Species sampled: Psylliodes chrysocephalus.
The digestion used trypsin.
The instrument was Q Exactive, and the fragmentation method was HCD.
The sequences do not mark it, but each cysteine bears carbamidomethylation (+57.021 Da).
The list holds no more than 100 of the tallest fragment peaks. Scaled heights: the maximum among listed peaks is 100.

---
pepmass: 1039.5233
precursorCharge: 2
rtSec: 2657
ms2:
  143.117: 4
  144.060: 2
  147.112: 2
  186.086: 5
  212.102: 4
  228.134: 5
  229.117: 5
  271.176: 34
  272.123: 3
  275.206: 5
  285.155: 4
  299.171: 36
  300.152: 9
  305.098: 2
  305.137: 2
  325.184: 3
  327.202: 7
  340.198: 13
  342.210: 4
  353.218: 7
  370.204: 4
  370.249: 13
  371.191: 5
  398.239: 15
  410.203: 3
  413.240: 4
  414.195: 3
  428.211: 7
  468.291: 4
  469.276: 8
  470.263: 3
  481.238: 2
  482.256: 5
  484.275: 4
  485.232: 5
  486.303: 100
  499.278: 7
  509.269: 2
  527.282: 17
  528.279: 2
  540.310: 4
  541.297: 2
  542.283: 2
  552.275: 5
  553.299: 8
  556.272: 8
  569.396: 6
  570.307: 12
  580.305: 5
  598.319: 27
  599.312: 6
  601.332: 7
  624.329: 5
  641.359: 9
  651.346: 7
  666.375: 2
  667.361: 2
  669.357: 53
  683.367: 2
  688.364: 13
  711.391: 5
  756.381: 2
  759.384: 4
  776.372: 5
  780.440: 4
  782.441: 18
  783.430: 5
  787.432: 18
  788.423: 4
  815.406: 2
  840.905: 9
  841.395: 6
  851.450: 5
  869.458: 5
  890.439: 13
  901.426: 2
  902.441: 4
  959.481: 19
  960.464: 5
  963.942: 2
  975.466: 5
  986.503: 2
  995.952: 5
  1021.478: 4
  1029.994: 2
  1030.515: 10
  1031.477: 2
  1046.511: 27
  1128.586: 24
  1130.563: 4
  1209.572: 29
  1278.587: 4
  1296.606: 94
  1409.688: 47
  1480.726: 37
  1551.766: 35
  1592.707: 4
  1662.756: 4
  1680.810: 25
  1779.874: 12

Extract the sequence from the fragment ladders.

Precursor (2+) at m/z 1039.5233: neutral mass 2077.032 Da.

In the y series, reading runs from the C-terminus and begins at water plus a proton (19.018):
y1 147.112: +128.094 = K
y2 275.206: +128.094 = K
y4 486.303: +211.097 = perhaps N + P (order unknown)
y5 601.332: +115.029 = D
y6 688.364: +87.032 = S
y7 787.432: +99.068 = V
y9 959.481: +172.049 = perhaps D + G (order unknown)
y10 1046.511: +87.030 = S
y11 1209.572: +163.061 = Y
y12 1296.606: +87.034 = S
y13 1409.688: +113.082 = L/I
y14 1480.726: +71.038 = A
y15 1551.766: +71.040 = A
y16 1680.810: +129.044 = E
y17 1779.874: +99.064 = V
From the last y ion to the whole peptide (MH+): 298.17 = a gap, left open

Take a proton (1.007) as the start and read the b series from the N-terminus:
b? 186.086: +185.079 = perhaps A + N, or G + Q (order unknown)
b? 299.171: +113.085 = L/I
b? 398.239: +99.068 = V
b? 527.282: +129.043 = E
b? 598.319: +71.037 = A
b? 669.357: +71.038 = A
b? 782.441: +113.084 = L/I

Together the steps give [gap 185.079]LVEAALSYS[gap 172.049]VSD[gap 211.097]KK, with each open stretch written as its mass. Read L as L or I.

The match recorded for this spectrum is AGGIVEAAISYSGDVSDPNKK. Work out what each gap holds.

The gap of 185.079 is AGG, calculated 185.080.
The gap of 172.049 is GD, calculated 172.048.
The gap of 211.097 is PN, calculated 211.096.
Calculated mass 2077.033 Da; observed 2077.032 Da.

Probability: 99%
Fragment assignments: [(486.303, "y4"), (1296.606, "y12"), (669.357, "b8"), (1409.688, "y13"), (1480.726, "y14"), (299.171, "b4"), (1551.766, "y15"), (271.176, "a4"), (1209.572, "y11"), (598.319, "b7"), (1046.511, "y10"), (1680.810, "y16"), (959.481, "y9"), (787.432, "y7"), (782.441, "b9"), (527.282, "b6"), (398.239, "b5"), (688.364, "y6"), (340.198, "int. PNK"), (890.439, "y17(2+)"), (1779.874, "y17"), (1030.515, "p-18(2+)"), (641.359, "a8"), (840.905, "y16(2+)"), (300.152, "int. VEA"), (469.276, "y4-17"), (651.346, "b8-18"), (601.332, "y5"), (327.202, "int. GGIV"), (275.206, "y2"), (580.305, "b7-18"), (186.086, "b3"), (229.117, "int. VE"), (371.191, "int. VEAA"), (228.134, "int. GGI"), (1278.587, "y12-18"), (413.240, "int. IVEA"), (468.291, "y4-18"), (212.102, "int. PN"), (272.123, "int. EAA"), (509.269, "b6-18"), (147.112, "y1")]